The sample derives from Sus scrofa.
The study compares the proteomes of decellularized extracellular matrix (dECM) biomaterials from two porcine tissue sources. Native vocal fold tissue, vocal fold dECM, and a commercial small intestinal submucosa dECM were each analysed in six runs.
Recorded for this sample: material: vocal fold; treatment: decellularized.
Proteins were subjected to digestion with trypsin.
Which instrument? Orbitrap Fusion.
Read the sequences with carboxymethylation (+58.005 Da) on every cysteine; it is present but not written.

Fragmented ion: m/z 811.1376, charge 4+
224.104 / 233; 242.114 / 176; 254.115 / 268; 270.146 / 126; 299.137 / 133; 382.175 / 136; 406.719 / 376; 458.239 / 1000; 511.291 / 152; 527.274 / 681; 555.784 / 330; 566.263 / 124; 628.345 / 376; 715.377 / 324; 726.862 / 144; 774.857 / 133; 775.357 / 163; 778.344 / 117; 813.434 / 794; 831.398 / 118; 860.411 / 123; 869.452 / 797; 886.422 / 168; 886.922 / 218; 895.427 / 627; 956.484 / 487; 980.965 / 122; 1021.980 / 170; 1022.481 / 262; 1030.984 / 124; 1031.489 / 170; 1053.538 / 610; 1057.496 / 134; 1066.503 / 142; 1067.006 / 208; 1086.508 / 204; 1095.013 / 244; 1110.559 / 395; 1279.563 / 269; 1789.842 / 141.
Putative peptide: GPSGPP(ox)GP(ox)DGNKGEP(ox)GVLGAP(ox)GTAGPSGPSGLPGER
Confidence in the match: doubtful
Other possibilities: GPSGP(ox)P(ox)GPDGNKGEP(ox)GVLGAP(ox)GTAGPSGPSGLPGER - doubtful
The peaks do not settle the modification site.
Fragment annotation for the leading candidate: y4 = 458.239, y6 = 628.345, y7 = 715.377, y8(2+) = 406.719, y9 = 869.452, y10 = 956.484, y11 = 1053.538, y11(2+) = 527.274, y12 = 1110.559, y12(2+) = 555.784, y16(2+) = 726.862, b3 = 242.114, b4 = 299.137, b7 = 566.263, b14 = 1279.563, b17(2+) = 774.857, b18(2+) = 831.398, b20 = 1789.842, b20(2+) = 895.427, b23(2+) = 1030.984, b24(2+) = 1066.503, b25(2+) = 1095.013, b3-H2O = 224.104, b20-H2O(2+) = 886.422, b23-H2O(2+) = 1021.980, b23-NH3(2+) = 1022.481, b24-H2O(2+) = 1057.496, b25-NH3(2+) = 1086.508, int. P(ox)GV = 270.146, int. P(ox)GVLGA = 511.291, b17(2+) iso1 = 775.357, b20-H2O(2+) iso1 = 886.922, b23(2+) iso1 = 1031.489, b24(2+) iso1 = 1067.006